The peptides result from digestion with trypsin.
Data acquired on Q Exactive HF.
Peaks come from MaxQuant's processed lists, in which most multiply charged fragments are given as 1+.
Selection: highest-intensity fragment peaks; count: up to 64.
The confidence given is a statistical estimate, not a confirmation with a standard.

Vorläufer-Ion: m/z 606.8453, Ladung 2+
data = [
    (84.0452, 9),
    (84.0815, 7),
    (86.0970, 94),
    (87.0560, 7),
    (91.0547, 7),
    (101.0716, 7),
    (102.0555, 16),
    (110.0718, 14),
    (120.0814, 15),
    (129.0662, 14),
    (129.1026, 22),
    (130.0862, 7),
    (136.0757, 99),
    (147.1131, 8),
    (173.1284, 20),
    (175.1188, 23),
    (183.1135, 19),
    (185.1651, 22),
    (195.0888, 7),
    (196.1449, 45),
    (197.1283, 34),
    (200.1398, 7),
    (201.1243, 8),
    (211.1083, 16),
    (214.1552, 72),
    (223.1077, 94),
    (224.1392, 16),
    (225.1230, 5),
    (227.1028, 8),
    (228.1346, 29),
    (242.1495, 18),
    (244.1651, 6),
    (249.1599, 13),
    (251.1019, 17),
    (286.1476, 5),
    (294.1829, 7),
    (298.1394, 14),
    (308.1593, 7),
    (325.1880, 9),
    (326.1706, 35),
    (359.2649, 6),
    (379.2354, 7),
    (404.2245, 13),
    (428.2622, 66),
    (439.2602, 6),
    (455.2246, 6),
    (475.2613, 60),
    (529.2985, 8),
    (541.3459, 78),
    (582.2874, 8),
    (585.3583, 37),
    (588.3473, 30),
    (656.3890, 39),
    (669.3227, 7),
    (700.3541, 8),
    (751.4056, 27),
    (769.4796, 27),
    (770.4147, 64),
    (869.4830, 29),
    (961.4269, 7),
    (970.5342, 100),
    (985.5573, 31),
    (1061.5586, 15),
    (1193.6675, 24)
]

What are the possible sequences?
- LNSELAPEVLK	confident

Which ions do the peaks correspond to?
{"84.0452": "imm E-H2O", "84.0815": "imm K-NH3", "86.0970": "imm L/I", "87.0560": "imm N", "102.0555": "imm E", "129.1026": "y1-H2O", "130.0862": "y1-NH3", "147.1131": "y1", "200.1398": "a2", "211.1083": "b2-NH3", "228.1346": "b2", "298.1394": "b3-NH3", "359.2649": "y3", "585.3583": "y5", "656.3890": "y6", "769.4796": "y7", "985.5573": "y9"}

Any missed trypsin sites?
No, none.

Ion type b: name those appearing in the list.
b2.

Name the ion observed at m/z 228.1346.
Ion: b2. m/z: 228.1346. Corresponds to the first 2 residues (LN), charge 1+.